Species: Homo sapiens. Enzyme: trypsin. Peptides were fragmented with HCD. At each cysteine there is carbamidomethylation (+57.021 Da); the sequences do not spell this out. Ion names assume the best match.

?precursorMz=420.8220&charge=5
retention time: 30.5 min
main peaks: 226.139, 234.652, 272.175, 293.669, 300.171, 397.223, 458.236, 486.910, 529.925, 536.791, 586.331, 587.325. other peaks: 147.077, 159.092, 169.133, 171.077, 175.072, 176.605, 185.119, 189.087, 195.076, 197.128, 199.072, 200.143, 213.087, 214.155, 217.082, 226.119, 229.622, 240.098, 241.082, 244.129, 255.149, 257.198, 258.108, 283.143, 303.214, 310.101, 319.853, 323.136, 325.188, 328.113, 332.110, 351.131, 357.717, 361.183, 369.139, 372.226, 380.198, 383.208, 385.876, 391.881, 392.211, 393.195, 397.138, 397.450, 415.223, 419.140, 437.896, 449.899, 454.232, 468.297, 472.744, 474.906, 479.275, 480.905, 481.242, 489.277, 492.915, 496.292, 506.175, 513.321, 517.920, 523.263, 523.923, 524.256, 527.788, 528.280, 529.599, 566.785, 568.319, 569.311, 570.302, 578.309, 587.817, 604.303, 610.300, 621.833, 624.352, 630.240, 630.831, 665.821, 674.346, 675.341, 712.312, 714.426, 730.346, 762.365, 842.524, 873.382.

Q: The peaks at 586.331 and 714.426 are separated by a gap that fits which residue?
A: Peak-to-peak difference 128.095; matches lysine (K), residue mass 128.095.

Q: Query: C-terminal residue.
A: That is lysine (K).

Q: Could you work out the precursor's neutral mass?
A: 2099.074 Da, which is the difference m/z − 1.00728 multiplied by 5.

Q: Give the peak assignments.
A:
mz,ion
303.214,y2 +RK
489.277,y4 +GE
586.331,y5 +P
293.669,y5²⁺
714.426,y6 +K
357.717,y6²⁺
842.524,y7 +K
479.275,y8²⁺ +D
319.853,y8³⁺
536.791,y9²⁺ +D
391.881,y10³⁺ +T
630.831,y11²⁺ +S
674.346,y12²⁺ +S
449.899,y12³⁺
492.915,y13³⁺ +E
300.171,b2 +WL
397.223,b3 +P
496.292,b4 +V
624.352,b5 +Q
568.319,y5-H2O
527.788,y9-H2O²⁺
528.280,y9-NH3²⁺
578.309,y10-H2O²⁺
272.175,a2
468.297,a4
147.077,int(SS-CO)
169.133,int(PV-CO)
171.077,int(ST-H2O)
175.072,int(SS)
189.087,int(ST)
197.128,int(PV)
199.072,int(ES-H2O)
217.082,int(ES)
240.098,int(QE-H2O)
244.129,int(DK)
257.198,int(KK)
258.108,int(QE)
325.188,int(PVQ)
332.110,int(TDD)
372.226,int(DKK)
419.140,int(STDD)
454.232,int(PVQE)
159.092,imm W

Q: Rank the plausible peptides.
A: {"WLPVQESSTDDKKPGERK": 0.99}